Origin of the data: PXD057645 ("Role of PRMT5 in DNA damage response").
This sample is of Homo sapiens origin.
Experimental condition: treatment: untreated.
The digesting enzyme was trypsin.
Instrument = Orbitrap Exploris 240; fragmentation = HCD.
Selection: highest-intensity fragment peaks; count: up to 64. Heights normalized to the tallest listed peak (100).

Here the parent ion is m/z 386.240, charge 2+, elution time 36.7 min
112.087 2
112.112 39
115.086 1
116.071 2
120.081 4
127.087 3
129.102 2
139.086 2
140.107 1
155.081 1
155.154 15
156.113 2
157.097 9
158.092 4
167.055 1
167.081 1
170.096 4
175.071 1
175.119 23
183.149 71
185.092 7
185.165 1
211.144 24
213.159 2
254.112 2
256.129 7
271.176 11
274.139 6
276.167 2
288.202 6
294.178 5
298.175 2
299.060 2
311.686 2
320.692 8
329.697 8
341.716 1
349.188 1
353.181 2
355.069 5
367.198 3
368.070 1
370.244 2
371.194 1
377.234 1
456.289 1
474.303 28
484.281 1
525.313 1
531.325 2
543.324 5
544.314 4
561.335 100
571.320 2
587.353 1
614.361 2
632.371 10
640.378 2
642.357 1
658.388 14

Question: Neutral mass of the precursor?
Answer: 770.465 Da, calculated as (m/z − 1.00728) × 2.

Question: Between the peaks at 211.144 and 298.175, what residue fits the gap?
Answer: Subtraction gives 87.031, which matches the residue mass of serine (S) (87.032).

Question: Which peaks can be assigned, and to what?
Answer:
112.087  R-NH3 immonium
157.097  int PS-CO
158.092  y(1)-NH3
167.081  int PS-H2O
175.071  int SS
175.119  y(1)
183.149  a(2)
185.092  int PS
185.165  int VI-CO
211.144  b(2)
213.159  int VI
256.129  int SSV-H2O
271.176  y(2)-NH3
274.139  int SSV
288.202  y(2)
298.175  b(3)
320.692  y(6)-H2O++
329.697  y(6)++
367.198  b(4)-H2O
370.244  y(3)-NH3
371.194  int PSSV
377.234  prec-H2O++
456.289  y(4)-H2O
474.303  y(4)
484.281  b(5)
543.324  y(5)-H2O
544.314  y(5)-NH3
561.335  y(5)
640.378  y(6)-H2O
658.388  y(6)

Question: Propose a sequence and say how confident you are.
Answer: LPSSVIR
Est. probability: 0.99

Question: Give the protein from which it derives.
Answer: Putative protein C3P1 (C3P1, Q6ZMU1), residues 74 to 80.

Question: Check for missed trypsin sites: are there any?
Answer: There are none.